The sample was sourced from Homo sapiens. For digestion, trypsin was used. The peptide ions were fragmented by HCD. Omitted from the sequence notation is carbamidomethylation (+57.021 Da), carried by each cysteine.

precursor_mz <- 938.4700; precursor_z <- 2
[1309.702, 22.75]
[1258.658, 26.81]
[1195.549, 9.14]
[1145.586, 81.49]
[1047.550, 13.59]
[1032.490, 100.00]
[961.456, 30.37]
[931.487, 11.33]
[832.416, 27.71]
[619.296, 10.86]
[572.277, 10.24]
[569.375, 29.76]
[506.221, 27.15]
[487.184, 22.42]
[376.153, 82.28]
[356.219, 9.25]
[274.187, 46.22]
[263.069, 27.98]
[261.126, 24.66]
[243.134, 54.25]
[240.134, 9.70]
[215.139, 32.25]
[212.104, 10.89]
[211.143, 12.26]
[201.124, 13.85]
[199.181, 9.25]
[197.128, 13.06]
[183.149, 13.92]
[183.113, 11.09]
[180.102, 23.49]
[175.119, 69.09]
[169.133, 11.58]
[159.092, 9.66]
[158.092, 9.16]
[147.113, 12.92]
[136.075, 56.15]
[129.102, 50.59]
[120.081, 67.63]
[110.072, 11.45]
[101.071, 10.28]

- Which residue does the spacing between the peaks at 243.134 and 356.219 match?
  The difference is 113.085, which corresponds to leucine or isoleucine (L/I), residue mass 113.084.

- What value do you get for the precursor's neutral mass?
  Neutral mass = 2 × (m/z − 1.00728) = 1874.925 Da.

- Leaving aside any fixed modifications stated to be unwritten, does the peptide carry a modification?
  Yes, the peptide carries oxidation on M4.

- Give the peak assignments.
  1032.490 (y(9)) | 376.153 (internal LM[+15.9949]D) | 1145.586 (y(10)) | 175.119 (y(1)) | 243.134 (b(2)) | 215.139 (a(2)) | 961.456 (y(8)) | 263.069 (internal M[+15.9949]D) | 832.416 (y(7)) | 506.221 (y(4)) | 1258.658 (y(11)) | 261.126 (internal LM[+15.9949]) | 201.124 (internal LS) | 183.113 (internal LS-H2O) | 619.296 (y(5)) | 356.219 (b(3)) | 158.092 (y(1)-NH3)

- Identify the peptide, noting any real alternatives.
  LELM[+15.9949]DIIAENVLSEDR
Reliability: very high
Next best: none

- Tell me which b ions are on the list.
  b2 and b3.

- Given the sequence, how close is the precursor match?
  Compared with the calculated m/z (938.4720), the error amounts to -2.2 ppm.

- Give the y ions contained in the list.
  y1, y4, y5, y7, y8, y9, y10 and y11.